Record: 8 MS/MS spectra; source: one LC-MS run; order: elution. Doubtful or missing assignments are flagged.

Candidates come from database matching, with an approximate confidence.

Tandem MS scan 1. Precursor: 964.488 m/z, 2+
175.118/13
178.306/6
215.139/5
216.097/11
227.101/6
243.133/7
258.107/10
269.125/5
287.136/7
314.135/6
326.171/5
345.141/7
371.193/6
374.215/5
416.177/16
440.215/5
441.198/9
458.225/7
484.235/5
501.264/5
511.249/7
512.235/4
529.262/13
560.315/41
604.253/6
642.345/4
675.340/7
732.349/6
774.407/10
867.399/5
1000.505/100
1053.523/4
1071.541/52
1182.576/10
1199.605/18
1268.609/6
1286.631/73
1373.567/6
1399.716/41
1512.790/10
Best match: no confident match

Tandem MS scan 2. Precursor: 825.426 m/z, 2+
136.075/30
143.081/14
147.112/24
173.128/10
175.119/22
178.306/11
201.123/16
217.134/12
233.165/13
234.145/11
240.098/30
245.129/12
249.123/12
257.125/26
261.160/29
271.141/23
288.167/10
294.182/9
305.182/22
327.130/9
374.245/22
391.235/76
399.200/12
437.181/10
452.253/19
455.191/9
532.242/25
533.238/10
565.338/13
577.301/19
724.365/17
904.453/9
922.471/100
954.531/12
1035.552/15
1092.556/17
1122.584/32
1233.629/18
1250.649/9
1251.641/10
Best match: AAQQQSIPTFGEPFK selected as M+1 [very high, 99%]
Theoretical neutral mass: 1647.8257 Da | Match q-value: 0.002
Marked peaks:
* 922.471 = y8
* 391.235 = y3
* 1122.584 = y10
* 257.125 = int(QQ)
* 532.242 = int(PTFGE)
* 147.112 = y1
* 271.141 = b3
* 577.301 = y5
* 1233.629 = y11-NH3
* 724.365 = y6
* 201.123 = int(SI)
* 1035.552 = y9
* 143.081 = b2
* 217.134 = int(PF-CO)
* 399.200 = b4
* 249.123 = int(TF)
* 245.129 = int(PF)
* 173.128 = int(SI-CO)
* 1250.649 = y11
* 294.182 = y2
* 904.453 = y8-H2O

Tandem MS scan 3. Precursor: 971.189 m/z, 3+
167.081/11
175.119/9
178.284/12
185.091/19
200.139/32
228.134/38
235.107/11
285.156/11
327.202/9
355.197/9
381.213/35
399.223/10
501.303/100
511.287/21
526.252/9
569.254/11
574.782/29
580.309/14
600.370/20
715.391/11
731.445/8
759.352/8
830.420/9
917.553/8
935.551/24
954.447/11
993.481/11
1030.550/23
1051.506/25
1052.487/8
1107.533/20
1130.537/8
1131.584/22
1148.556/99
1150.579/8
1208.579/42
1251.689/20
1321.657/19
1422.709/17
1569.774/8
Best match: TTNPPTSKPLTIPSITLPPSATDAFSAGK selected as M+1 [low, 60%]; other [low, 40%]
Marked peaks:
* 1148.556 = y12
* 574.782 = y12++
* 1051.506 = y11
* 511.287 = int(PPTSK)
* 1251.689 = b12
* 185.091 = b2-H2O
* 580.309 = y6
* 954.447 = y10
* 569.254 = int(PPSATD)
* 399.223 = int(TIPS)
* 830.420 = y17++
* 526.252 = y11++
* 1130.537 = y12-H2O

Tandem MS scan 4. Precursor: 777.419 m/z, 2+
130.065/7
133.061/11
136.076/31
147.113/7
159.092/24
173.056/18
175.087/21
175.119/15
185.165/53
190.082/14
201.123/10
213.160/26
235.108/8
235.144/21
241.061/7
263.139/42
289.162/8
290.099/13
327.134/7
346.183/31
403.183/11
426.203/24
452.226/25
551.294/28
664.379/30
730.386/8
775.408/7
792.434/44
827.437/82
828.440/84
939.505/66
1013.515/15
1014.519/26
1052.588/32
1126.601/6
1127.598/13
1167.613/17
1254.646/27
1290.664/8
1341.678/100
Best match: unidentified

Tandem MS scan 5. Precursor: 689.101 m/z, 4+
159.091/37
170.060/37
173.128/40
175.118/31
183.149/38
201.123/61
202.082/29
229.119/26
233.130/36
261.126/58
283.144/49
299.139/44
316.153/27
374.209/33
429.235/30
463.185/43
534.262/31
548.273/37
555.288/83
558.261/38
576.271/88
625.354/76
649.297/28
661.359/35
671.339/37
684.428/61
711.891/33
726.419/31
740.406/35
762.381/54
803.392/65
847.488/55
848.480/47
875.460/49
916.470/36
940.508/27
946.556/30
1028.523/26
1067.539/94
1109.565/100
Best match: TNC(+57.02)EEKPIC(+57.02)VISVLPHILDSGASGR selected as M+1 [high, 85%]; other [very low, 15%]
Theoretical neutral mass: 2751.3684 Da | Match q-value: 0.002
Marked peaks:
* 1109.565 = y11
* 555.288 = y11++
* 762.381 = y8
* 875.460 = y9
* 661.359 = y13++
* 534.262 = y6
* 175.118 = y1
* 429.235 = y9-H2O++
* 649.297 = y7

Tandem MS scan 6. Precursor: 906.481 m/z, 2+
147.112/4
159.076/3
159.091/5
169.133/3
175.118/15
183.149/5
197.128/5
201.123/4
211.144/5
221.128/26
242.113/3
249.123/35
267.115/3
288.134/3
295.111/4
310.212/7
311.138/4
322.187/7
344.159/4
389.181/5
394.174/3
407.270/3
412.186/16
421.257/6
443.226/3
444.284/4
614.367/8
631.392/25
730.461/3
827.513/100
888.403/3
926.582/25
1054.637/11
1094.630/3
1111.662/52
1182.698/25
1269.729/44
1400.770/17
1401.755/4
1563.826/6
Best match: none found

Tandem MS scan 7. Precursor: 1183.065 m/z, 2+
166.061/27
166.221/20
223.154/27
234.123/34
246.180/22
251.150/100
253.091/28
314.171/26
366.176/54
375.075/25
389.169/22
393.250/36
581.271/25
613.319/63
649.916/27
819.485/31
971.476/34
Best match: LHDTN(+0.98)GDNYLDTGELEALFVK [moderate, 65%]; LHDTNGDN(+0.98)YLDTGELEALFVK [very low, 20%]; other [very low, 15%]
Marked peaks (best match):
* 251.150 = b2
* 366.176 = b3
* 393.250 = y3
* 819.485 = y7
* 253.091 = int(HD)
* 223.154 = a2
* 314.171 = int(LEA)
* 246.180 = y2

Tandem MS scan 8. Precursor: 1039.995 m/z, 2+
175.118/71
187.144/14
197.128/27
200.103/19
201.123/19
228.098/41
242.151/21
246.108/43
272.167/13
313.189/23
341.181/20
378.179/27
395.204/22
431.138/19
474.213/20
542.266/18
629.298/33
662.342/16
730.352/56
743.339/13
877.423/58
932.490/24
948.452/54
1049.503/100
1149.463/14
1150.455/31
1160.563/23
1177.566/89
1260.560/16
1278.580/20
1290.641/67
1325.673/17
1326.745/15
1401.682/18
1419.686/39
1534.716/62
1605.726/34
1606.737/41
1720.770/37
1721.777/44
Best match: SGTIDAN(+0.98)ELQTAFTSFGYR [high, 90%]
Theoretical neutral mass: 2077.9593 Da | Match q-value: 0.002
Marked peaks:
* 1049.503 = y9
* 1177.566 = y10
* 175.118 = y1
* 1290.641 = y11
* 1534.716 = y13
* 877.423 = y7
* 730.352 = y6
* 948.452 = y8
* 1721.777 = y15 13C
* 246.108 = b3
* 228.098 = b3-H2O
* 1606.737 = y14 13C
* 1419.686 = y12
* 1720.770 = y15
* 1605.726 = y14
* 629.298 = y5
* 378.179 = y3-NH3
* 395.204 = y3
* 242.151 = int(LQ)
* 341.181 = b4-H2O
* 474.213 = b5
* 431.138 = int(DAN(+0.98)E)
* 1401.682 = y12-H2O
* 542.266 = y4

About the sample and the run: Digestion enzyme: trypsin. The experiment used Orbitrap Fusion Lumos as its mass spectrometer.